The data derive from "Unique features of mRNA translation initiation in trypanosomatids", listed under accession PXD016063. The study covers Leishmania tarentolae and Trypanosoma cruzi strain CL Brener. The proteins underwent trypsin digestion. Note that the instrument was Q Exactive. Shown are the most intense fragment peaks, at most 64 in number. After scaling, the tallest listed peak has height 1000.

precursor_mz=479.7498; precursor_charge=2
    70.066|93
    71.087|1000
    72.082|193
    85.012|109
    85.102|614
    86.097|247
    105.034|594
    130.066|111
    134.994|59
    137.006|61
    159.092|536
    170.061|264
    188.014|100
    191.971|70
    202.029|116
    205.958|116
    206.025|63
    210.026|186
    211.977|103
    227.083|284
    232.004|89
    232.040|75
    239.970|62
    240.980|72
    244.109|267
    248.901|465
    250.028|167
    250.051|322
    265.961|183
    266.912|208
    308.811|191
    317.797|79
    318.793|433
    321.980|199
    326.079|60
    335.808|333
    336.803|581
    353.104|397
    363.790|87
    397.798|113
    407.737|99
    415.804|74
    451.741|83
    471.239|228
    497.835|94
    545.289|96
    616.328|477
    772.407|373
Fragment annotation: 545.289 y4, 616.328 y5, 772.407 y7, 244.109 b2, 471.239 p-NH3^2, 70.066 immonium P, 72.082 immonium V, 86.097 immonium L/I, 159.092 immonium W
Best hit: WGVAC[Carbamidomethyl]LPR (firm, 99%)
Calculated monoisotopic mass: 957.4855 Da | Error: -0.4 ppm | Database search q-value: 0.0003 | Neutral mass: 957.485 Da | Residues the ladder does not order: C5-R8